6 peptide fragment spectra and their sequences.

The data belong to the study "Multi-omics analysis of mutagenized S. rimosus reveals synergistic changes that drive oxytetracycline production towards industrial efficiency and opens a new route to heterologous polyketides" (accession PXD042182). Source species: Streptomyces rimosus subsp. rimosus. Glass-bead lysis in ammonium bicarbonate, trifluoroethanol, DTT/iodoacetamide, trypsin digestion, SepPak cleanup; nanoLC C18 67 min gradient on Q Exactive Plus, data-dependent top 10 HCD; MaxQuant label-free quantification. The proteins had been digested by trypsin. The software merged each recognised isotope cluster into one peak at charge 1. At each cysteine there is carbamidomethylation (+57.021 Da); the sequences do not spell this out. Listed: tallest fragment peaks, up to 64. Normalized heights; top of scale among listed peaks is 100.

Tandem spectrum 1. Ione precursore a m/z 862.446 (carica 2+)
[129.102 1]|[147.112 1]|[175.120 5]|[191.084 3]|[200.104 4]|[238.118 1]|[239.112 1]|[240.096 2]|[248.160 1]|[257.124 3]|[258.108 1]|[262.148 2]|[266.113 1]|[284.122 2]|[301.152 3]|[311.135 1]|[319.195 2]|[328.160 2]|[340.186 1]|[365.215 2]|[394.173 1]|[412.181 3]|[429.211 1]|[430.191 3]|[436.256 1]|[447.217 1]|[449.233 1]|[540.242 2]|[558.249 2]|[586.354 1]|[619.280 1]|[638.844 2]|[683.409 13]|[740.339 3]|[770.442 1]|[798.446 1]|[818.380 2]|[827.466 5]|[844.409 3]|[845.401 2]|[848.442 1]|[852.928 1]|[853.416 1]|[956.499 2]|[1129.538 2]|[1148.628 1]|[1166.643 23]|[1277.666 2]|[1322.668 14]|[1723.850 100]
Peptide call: ETAQQPLEGSPPAVATK
Estimated confidence: 0.99
PTMs: none | Chemical formula: C74H122N20O27 | Bond coverage: 10 of 16 | Protein: Proline/betaine transporter (proP1, A0ABY3Z5K3) | Order not shown by the fragments: E1-Q4, P6-L7, P12-V14
Annotated peaks:
147.112,y1 +K
248.160,y2 +T
319.195,y3 +A
586.354,y6 +PAV
683.409,y7 +P
770.442,y8 +S
827.466,y9 +G
956.499,y10 +E
1166.643,y12 +PL
430.191,b4
558.249,b5 +Q
129.102,y1-H2O
1148.628,y12-H2O
1277.666,y13-NH3
638.844,y13-H2O 2+
284.122,b3-H2O
412.181,b4-H2O
540.242,b5-H2O
301.152,internal TAQ
328.160,internal AQQ
340.186,internal PLE
365.215,internal PPAV
436.256,internal PPAVA

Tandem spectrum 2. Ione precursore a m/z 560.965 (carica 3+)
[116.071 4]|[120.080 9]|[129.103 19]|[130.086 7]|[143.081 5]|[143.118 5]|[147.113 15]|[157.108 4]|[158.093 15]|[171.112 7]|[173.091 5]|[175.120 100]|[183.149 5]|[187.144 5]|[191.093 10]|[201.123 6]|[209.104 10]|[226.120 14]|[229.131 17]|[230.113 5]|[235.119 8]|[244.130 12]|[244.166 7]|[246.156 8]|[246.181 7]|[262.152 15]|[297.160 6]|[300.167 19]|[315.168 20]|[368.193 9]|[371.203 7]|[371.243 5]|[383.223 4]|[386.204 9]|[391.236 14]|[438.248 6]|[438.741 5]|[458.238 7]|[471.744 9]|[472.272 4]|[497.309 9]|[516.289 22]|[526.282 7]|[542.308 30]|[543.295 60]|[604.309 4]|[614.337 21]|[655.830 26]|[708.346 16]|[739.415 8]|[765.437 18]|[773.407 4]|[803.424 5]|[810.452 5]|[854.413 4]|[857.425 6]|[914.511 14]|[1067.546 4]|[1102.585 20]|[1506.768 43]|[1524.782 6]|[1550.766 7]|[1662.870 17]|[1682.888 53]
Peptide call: LTRPAAEAAADRPADR
Estimated confidence: 0.90
PTMs: none | Chemical formula: C69H117N25O24 | Bond coverage: 6 of 15 | Protein: Integral membrane protein (SRIMR7_16975, A0ABY3Z154) | Order not shown by the fragments: L1-R3, P4-E7, A9-D11, P13-D15
Annotated peaks:
175.120,y1 +R
458.238,y4 +PAD
614.337,y5 +R
471.744,y9 2+
655.830,y13 2+
371.243,b3 +LTR
739.415,b7
810.452,b8 +A
1067.546,b11 +AAD
1506.768,b15
157.108,y1-H2O
158.093,y1-NH3
854.413,y8-NH3
1550.766,y15-NH3
187.144,a2

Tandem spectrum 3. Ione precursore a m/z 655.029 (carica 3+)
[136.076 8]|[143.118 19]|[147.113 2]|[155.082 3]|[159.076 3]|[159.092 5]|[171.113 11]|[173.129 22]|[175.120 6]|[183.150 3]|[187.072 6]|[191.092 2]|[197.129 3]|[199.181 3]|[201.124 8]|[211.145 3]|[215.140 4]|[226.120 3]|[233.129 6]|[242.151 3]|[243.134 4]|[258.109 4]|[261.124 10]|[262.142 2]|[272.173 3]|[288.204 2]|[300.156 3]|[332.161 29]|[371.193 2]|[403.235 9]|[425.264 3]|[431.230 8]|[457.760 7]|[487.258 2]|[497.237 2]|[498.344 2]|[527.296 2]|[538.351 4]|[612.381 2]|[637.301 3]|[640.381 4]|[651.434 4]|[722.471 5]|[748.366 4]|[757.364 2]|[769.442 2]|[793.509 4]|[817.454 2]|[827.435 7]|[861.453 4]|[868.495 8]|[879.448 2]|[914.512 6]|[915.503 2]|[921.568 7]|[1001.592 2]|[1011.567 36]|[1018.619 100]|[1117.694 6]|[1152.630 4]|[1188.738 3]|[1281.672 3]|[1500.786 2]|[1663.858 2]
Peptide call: GIADGTPYAVPGAAALLHLR
Estimated confidence: 0.99
PTMs: none | Chemical formula: C89H143N25O25 | Bond coverage: 13 of 19 | Protein: Quercetin 2,3-dioxygenase (yhhW3, A0ABY3Z6U9) | Order not shown by the fragments: G1-I2, D4-Y8, G12-A13
Annotated peaks:
175.120,y1 +R
288.204,y2 +L
425.264,y3 +H
538.351,y4 +L
651.434,y5 +L
722.471,y6 +A
793.509,y7 +A
921.568,y9 +GA
1018.619,y10 +P
1117.694,y11 +V
1188.738,y12 +A
171.113,b2 +GI
242.151,b3 +A
1001.592,y10-NH3
497.237,b6-H2O
143.118,a2
155.082,internal PG
159.076,internal GT
187.072,internal AD
197.129,internal VP
226.120,internal PGA
233.129,internal PY-CO
261.124,internal PY
300.156,internal IAD
332.161,internal PYA
431.230,internal PYAV
136.076,imm Y

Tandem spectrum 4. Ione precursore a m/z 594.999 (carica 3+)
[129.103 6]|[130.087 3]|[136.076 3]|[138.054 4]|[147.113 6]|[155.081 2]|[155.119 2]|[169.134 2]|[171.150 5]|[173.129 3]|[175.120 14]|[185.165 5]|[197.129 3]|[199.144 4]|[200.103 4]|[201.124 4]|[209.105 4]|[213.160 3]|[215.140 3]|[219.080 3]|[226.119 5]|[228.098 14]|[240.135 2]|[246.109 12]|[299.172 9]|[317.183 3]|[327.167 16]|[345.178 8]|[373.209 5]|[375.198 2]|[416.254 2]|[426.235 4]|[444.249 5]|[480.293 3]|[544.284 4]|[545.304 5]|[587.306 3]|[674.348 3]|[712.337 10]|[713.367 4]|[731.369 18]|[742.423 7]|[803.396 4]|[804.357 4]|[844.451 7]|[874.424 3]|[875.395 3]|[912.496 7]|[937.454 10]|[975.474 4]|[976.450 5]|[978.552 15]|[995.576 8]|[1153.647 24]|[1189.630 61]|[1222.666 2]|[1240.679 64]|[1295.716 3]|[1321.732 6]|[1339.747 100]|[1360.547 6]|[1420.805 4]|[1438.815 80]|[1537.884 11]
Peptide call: SGTVVVSGTPVVRPSGQR
Estimated confidence: 0.90
PTMs: none | Chemical formula: C75H131N25O25 | Bond coverage: 8 of 17 | Protein: fumarylacetoacetase (SRIMR7_22005, A0ABY3Z4S6) | Order not shown by the fragments: S1-T3, G8-T9, P10-R13, P14-Q17
Annotated peaks:
175.120,y1 +R
544.284,y5
995.576,y9
1153.647,y11 +GT
1240.679,y12 +S
1339.747,y13 +V
1438.815,y14 +V
1537.884,y15 +V
246.109,b3 +SGT
345.178,b4 +V
444.249,b5 +V
978.552,y9-NH3
1321.732,y13-H2O
1420.805,y14-H2O
228.098,b3-H2O
327.167,b4-H2O
426.235,b5-H2O
317.183,a4
416.254,a5
169.134,internal PV-CO
171.150,internal VV-CO
173.129,internal TV-CO
197.129,internal PV
199.144,internal VV
201.124,internal TV

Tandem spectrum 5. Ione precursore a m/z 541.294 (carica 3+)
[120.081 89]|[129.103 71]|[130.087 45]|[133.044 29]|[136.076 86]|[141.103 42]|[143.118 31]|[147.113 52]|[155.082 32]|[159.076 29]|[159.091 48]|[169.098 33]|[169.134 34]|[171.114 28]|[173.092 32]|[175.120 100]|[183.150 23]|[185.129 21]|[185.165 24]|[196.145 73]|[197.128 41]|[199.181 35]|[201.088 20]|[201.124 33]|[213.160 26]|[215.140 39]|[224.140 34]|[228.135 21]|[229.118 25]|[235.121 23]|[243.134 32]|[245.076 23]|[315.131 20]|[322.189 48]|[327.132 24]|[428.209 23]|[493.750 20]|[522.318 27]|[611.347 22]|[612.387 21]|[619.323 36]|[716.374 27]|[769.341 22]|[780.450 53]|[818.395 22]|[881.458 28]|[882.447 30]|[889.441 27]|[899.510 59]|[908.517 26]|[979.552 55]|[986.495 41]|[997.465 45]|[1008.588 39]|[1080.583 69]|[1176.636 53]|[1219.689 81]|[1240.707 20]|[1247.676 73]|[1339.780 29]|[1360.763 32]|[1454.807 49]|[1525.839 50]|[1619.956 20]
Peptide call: TGLEELAQGLHAAGVR
Estimated confidence: 0.90
PTMs: none | Chemical formula: C69H116N22O23 | Bond coverage: 6 of 15 | Protein: Bifunctional purine biosynthesis protein PurH (purH, A0ABY3Z526) | Order not shown by the fragments: T1-G2, L3-E4, E5-L6, G9-V15
Annotated peaks:
175.120,y1 +R
780.450,y8
908.517,y9 +Q
979.552,y10 +A
611.347,y12 2+ +EL
159.076,b2 +TG
881.458,b9-H2O

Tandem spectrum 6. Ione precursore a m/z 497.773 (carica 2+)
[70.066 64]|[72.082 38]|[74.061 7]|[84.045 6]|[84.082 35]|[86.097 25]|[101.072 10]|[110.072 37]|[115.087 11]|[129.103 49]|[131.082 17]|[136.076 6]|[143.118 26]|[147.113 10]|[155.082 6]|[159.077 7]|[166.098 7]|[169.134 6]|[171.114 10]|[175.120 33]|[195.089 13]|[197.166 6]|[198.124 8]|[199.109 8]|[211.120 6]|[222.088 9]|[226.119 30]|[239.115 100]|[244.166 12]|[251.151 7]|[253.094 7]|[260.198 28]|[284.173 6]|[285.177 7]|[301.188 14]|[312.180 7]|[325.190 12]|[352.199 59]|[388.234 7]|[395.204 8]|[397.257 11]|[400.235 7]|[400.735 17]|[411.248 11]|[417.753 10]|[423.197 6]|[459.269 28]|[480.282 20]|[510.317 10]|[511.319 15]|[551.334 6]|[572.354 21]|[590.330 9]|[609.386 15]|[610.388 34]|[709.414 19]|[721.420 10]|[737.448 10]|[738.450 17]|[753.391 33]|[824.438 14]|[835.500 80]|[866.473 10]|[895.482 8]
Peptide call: VADHLAGGVR
Estimated confidence: 0.99
PTMs: none | Chemical formula: C42H71N15O13 | Bond coverage: 7 of 9 | Protein: Carminomycin 4-O-methyltransferase (dnrK, A0ABY3ZBH5) | Order not shown by the fragments: G7-V9
Annotated peaks:
175.120,y1 +R
388.234,y4 +GGV
459.269,y5 +A
572.354,y6 +L
709.414,y7 +H
824.438,y8 +D
895.482,y9 +A
171.114,b2 +VA
423.197,b4 +DH
143.118,a2
395.204,a4
72.082,imm V
86.097,imm L/I
110.072,imm H